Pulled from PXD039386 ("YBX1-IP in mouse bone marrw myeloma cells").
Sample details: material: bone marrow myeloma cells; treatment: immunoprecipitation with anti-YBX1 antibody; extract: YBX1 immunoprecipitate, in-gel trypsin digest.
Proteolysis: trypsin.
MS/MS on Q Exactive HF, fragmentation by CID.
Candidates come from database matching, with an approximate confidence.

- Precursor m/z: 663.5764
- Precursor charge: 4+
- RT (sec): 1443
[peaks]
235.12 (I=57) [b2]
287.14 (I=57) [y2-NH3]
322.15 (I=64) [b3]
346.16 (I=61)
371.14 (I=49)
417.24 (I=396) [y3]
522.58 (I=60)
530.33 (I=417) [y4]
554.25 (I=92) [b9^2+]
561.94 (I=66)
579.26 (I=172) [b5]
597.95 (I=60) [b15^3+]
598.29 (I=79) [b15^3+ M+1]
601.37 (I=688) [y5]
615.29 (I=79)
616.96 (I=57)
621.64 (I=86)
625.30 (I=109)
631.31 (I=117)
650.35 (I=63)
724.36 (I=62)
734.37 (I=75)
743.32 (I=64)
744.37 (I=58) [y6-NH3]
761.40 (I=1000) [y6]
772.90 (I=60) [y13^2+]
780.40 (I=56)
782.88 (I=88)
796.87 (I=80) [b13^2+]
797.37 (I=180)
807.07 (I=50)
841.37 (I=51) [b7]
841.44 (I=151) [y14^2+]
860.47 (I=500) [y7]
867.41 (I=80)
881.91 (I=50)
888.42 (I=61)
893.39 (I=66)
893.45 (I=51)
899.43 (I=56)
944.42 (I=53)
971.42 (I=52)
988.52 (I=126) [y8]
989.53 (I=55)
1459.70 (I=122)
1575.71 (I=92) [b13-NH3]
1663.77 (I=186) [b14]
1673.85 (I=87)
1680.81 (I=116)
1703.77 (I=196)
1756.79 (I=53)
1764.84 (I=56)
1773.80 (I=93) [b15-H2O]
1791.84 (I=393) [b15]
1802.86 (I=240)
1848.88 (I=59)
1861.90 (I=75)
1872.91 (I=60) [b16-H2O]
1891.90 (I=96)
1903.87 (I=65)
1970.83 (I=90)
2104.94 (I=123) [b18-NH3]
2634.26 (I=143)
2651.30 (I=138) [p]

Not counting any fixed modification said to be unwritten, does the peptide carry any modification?
Yep: carbamidomethylation on C17.

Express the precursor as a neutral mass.
It comes to 2650.276 Da, via (m/z − 1.00728) × 4.

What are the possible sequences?
PHSQEYVEHLKDEAQVC(cam)AIIER
Estimated probability: 0.99